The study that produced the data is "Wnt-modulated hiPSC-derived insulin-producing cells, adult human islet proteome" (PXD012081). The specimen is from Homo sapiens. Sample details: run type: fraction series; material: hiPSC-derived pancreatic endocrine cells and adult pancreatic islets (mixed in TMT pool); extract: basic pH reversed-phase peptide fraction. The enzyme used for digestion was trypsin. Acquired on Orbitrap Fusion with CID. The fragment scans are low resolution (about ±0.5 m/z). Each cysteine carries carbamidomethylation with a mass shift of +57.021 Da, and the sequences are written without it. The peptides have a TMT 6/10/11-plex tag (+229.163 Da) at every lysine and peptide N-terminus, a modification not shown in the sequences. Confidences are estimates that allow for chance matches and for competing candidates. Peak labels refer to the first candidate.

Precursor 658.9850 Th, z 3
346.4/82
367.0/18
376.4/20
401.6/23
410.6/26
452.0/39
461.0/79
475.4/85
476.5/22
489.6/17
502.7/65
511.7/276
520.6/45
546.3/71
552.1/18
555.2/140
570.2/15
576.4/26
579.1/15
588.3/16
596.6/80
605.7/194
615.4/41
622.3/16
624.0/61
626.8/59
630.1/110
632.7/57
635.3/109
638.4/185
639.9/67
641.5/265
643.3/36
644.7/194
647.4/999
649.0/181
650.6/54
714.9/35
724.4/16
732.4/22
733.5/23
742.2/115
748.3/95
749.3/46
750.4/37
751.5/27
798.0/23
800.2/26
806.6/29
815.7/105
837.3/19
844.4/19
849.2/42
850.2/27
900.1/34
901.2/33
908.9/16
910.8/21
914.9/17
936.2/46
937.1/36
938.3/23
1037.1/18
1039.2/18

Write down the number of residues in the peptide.
17 amino acid residues.

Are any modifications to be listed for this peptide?
No modification to report.

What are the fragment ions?
y3 +GNR 346.4 | y4 +E 475.4 | y6 +SW 748.3 | b4 576.4 | b14++ 815.7 | b9-H2O++ 511.7 | b10-H2O++ 555.2 | b11-H2O++ 605.7 | b12-H2O++ 649.0 | b13-H2O++ 742.2 | y4 isotope 476.5 | y6 isotope 749.3

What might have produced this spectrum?
AAGFSSSTTSTSWEGNR
Confidence: firm
Not ruled out: -

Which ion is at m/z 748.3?
m/z 748.3: y6, the last 6 residues (SWEGNR), charge 1+.